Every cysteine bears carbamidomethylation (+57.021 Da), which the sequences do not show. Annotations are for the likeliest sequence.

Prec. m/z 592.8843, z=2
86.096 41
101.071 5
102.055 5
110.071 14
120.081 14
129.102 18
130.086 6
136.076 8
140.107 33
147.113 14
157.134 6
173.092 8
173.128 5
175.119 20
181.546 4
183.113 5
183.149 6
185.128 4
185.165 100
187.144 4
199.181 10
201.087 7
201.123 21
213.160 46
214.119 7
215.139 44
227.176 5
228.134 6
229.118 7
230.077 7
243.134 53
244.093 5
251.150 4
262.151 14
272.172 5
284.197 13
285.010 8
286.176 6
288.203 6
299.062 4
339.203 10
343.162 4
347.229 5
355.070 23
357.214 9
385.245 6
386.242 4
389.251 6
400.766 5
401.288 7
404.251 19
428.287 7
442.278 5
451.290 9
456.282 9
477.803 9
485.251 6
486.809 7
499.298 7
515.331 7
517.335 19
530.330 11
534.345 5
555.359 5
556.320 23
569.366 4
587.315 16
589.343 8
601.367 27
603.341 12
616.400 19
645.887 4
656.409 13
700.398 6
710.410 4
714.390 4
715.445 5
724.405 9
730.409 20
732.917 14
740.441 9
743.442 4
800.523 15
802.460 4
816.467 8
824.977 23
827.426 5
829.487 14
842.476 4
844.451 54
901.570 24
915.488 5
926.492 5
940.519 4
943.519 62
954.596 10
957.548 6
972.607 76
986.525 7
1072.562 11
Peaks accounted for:
  147.113 y1 +K
  347.229 y3 +TV
  404.251 y4 +G
  517.335 y5 +L
  616.400 y6 +V
  800.523 y7 +K[Propionyl]
  400.766 y7^2+
  901.570 y8 +T
  451.290 y8^2+
  972.607 y9 +A
  486.809 y9^2+
  213.160 b2 +VI
  284.197 b3 +A
  385.245 b4 +T
  569.366 b5 +K[Propionyl]
  129.102 y1-H2O
  130.086 y1-NH3
  386.242 y4-H2O
  954.596 y9-H2O
  477.803 y9-H2O^2+
  534.345 y10-H2O^2+
  185.165 a2
  286.176 internal IAT
  339.203 internal ATK[Propionyl]-H2O
  357.214 internal ATK[Propionyl]
  456.282 internal ATK[Propionyl]V
  86.096 imm(L/I)
ID: VIATK[Propionyl]VLGTVK (prob. 0.65); VLATK[Propionyl]VLGTVK (prob. 0.20)
Mass alone cannot separate the I and L versions.

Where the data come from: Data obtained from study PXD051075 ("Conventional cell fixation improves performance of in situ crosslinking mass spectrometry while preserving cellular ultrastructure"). The study covers Escherichia coli and Homo sapiens. The sample: strain: A549; material: cells; treatment: no fixation; dose: 1 mM labeling reagent; time: 30 min labeling; medium: Ham's F-12K with 10% FBS. Cleaved with trypsin. The instrument in this experiment was Orbitrap Eclipse; ions were fragmented by HCD.